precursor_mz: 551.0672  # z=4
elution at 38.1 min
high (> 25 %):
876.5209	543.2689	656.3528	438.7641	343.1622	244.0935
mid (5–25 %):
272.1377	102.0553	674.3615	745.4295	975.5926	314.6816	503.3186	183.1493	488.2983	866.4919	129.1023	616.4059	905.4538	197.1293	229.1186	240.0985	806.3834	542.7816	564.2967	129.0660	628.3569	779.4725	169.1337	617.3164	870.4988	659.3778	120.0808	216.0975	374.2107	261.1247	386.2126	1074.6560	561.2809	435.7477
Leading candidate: EQFRIPINEVVPYIKDKL
Estimated confidence: 99%
PTMs: none | Calculated monoisotopic mass: 2200.2256 Da | Mass error: +6.4 ppm | Matched intensity: 84% | Backbone bonds with an ion: 10 of 17 | Protein: Glycine--tRNA ligase (glyS, Q6M0Q7) | Location: 557-574 | Species: Methanococcus maripaludis | Order not fixed by the main ion series: E1-R4, N8-E9, K15-L18
Peak assignments: [(876.5209, "y7"), (543.2689, "b4-H2O"), (656.3528, "b5-H2O"), (438.7641, "y7++"), (343.1622, "int. NEV"), (244.0935, "int. NE"), (272.1377, "b4-H2O++"), (102.0553, "a1"), (674.3615, "b5"), (745.4295, "int. PYIKDK"), (975.5926, "y8"), (503.3186, "y4"), (488.2983, "y8++"), (866.4919, "b7-H2O"), (616.4059, "y5"), (197.1293, "int. VP"), (229.1186, "int. EV"), (240.0985, "b2-H2O"), (564.2967, "b9++"), (779.4725, "y6"), (169.1337, "int. VP-CO"), (659.3778, "y11++"), (120.0808, "Imm-F"), (216.0975, "int. NE-CO"), (374.2107, "int. PYI"), (261.1247, "int. PY"), (386.2126, "b6++"), (1074.6560, "y9"), (561.2809, "b4")]

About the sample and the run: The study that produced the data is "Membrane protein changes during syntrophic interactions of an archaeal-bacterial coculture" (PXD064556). Species in the dataset: Nitratidesulfovibrio vulgaris str. Hildenborough and Methanococcus maripaludis S2. Recorded for this sample: treatment: monoculture; material: whole cells; medium: CCMA medium, anaerobic, 37 °C; time: stationary phase. The protease used was trypsin. Precursors were fragmented using HCD; instrument: Orbitrap Exploris 480.